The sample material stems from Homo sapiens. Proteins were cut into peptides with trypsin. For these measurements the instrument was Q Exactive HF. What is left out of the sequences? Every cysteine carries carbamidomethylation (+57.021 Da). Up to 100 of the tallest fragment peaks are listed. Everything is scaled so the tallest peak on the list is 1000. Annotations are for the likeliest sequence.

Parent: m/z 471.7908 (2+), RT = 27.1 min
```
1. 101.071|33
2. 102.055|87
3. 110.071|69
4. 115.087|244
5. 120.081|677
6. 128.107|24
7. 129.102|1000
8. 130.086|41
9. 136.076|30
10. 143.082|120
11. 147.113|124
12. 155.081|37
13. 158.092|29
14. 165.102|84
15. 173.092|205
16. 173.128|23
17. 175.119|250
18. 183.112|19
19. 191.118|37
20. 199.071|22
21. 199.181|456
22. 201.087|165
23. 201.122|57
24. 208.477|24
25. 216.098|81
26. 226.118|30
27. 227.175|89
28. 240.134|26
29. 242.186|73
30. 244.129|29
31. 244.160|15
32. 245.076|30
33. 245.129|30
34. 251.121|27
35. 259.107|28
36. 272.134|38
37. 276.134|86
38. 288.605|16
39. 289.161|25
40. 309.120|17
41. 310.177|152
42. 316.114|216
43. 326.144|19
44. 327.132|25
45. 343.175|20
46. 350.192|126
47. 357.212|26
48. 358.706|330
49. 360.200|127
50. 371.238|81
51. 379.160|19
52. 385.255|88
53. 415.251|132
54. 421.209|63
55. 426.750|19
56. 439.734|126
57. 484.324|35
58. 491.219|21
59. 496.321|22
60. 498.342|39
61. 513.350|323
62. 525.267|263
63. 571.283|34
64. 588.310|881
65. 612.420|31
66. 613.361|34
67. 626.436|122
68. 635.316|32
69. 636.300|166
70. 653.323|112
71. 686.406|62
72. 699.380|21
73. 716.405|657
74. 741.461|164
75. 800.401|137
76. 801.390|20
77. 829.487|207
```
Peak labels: 175.119 (y1), 289.161 (y2), 360.200 (y3), 588.310 (y5), 716.405 (y6), 358.706 (y6^2), 829.487 (y7), 415.251 (y7^2), 227.175 (b2), 158.092 (y1-NH3), 272.134 (y2-NH3), 343.175 (y3-NH3), 571.283 (y5-NH3), 699.380 (y6-NH3), 350.192 (y6-NH3^2), 199.181 (a2), 357.212 (int LKD)
Peptide call: ILKDIANR - almost certain
Chemical formula: C41H75N13O12
Monoisotopic mass: 941.5658 Da
Matched intensity: 37%
Cleavages seen: 6 of 7
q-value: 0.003
From protein: Isoleucine--tRNA ligase, mitochondrial (IARS2, Q9NSE4)
Likely also present: VTEKIPVR/2 at m/z 471.29, with 201.122 (b2), 371.238 (y3), 484.324 (y4), 612.420 (y5), 741.461 (y6)